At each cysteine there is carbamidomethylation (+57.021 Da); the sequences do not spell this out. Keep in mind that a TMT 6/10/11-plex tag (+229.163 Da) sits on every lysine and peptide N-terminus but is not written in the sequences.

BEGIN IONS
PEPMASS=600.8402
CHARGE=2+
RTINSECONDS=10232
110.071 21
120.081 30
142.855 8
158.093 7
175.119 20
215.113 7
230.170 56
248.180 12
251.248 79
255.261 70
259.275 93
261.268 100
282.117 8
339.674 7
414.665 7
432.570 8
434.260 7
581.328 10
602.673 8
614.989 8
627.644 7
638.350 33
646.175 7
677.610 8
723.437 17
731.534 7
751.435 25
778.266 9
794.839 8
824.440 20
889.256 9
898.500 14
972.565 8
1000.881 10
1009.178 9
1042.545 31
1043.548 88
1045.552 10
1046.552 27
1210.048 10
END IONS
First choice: FGFGIFAGR (99%)
Mods: only the fixed ones
Monoisotopic mass: 1199.6654 Da
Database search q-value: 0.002
Protein: Dual oxidase maturation factor 1 (MGAL_10B023686, A0A8B6CAD3)
Measured neutral mass: 1199.666 Da
Peak identities: 120.081: imm. F | 158.093: y(1)-NH3+ | 175.119: y(1)+ | 215.113: y(2)-NH3+ | 230.170: intact tag | 434.260: b(2)+ | 581.328: b(3)+ | 638.350: b(4)+ | 723.437: a(5)+ | 751.435: b(5)+ | 824.440: y(8)+ | 898.500: b(6)+

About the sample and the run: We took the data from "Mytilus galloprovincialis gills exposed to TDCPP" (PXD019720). Source species: Mytilus galloprovincialis. Experimental condition: run type: fraction series; material: gills; mixed conditions: control, solvent control (acetone) and TDCPP 10 µg/L at 7 and 28 days; extract: high pH reversed-phase peptide fraction; fraction: fraction 8. The digesting enzyme was trypsin. Instrument = LTQ Orbitrap Elite.